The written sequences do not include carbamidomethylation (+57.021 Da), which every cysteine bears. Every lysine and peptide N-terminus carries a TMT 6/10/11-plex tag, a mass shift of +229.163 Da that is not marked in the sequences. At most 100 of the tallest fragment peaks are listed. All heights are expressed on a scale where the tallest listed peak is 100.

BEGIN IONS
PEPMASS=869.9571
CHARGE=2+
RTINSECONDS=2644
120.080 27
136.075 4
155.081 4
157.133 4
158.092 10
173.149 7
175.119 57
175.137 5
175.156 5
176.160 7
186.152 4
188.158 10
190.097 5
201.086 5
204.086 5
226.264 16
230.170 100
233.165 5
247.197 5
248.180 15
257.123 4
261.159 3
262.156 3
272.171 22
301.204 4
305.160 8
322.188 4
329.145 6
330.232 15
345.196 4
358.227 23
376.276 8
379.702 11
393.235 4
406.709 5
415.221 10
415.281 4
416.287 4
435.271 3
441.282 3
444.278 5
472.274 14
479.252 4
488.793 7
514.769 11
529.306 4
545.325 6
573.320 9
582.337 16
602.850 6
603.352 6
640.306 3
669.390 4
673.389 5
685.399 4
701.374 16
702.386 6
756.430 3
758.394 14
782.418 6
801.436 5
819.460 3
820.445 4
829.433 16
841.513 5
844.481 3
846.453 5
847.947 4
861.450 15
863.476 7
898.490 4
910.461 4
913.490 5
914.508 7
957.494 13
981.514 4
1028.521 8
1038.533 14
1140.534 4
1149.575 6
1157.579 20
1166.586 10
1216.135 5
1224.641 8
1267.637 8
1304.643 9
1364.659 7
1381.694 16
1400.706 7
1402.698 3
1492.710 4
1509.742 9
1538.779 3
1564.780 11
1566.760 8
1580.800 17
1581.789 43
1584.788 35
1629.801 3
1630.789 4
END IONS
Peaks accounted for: 120.08 Imm-F | 158.09 y1-NH3 | 175.12 y1 | 201.09 internal-AE | 230.17 intact tag | 233.17 internal-FL-CO | 257.12 internal-QGA | 261.16 internal-FL | 305.16 y2-NH3 | 322.19 y2 | 329.15 internal-QAE | 330.23 a1 | 358.23 b1 | 435.27 y3 | 444.28 a2 | 472.27 b2 | 545.33 a3 | 573.32 b3 | 582.34 y4 | 701.37 b4 | 758.39 b5 | 782.42 y6 | 801.44 a6 | 829.43 b6 | 861.45 precursor-NH3^2+ | 910.46 y7 | 957.49 b7 | 981.51 y8 | 1028.52 b8 | 1038.53 y9 | 1140.53 b9-NH3 | 1149.58 y10-NH3 | 1157.58 b9 | 1166.59 y10 | 1267.64 y11 | 1304.64 b10 | 1364.66 y12-NH3 | 1381.69 y12 | 1400.71 b11-NH3 | 1564.78 b12
Candidates:
  QNTQGAQAEFLFR | 99%
Formula: C74[13C]4H120N21[15N]O23 | Precursor error: -0.3 ppm | Intensity explained: 55% | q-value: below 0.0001 | From protein: Rho guanine nucleotide exchange factor 5 (ARHGEF5, Q12774) | Protein positions: 1471-1483 | Order not fixed by the main ion series: none

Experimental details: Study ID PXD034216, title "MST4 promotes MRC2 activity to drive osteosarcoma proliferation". Taxon: Homo sapiens. The sample: strain: SaOS-2; material: osteosarcoma cells; tmt mix: MST4 overexpression and empty vector control, three replicates each. Proteins were proteolysed with trypsin. Mass spectrometer Orbitrap Fusion, fragmentation HCD.